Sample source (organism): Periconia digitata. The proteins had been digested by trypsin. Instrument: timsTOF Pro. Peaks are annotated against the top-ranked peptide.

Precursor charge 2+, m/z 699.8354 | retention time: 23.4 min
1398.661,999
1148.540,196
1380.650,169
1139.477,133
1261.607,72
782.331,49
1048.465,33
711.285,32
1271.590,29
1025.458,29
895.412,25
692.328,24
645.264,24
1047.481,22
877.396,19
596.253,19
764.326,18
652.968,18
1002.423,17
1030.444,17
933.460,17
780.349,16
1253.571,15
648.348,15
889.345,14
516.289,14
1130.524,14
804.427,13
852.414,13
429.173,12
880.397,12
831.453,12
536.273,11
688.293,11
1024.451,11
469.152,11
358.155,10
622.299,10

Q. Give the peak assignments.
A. 1047.481 y9, 1148.540 y10, 1261.607 y11, 711.285 b6, 782.331 b7, 895.412 b8, 1024.451 b9, 1139.477 b10, 1030.444 y9-NH3, 1130.524 y10-H2O, 622.299 y11-H2O++, 764.326 b7-H2O, 877.396 b8-H2O, 1398.661 precursor

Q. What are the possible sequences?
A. HLTDEDALEDLK, high, 99%

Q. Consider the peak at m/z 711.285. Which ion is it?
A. The ion at m/z 711.285 is b6, corresponding to the first 6 residues (HLTDED), charge 1+.

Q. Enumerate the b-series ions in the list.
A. b6, b7, b8, b9 and b10.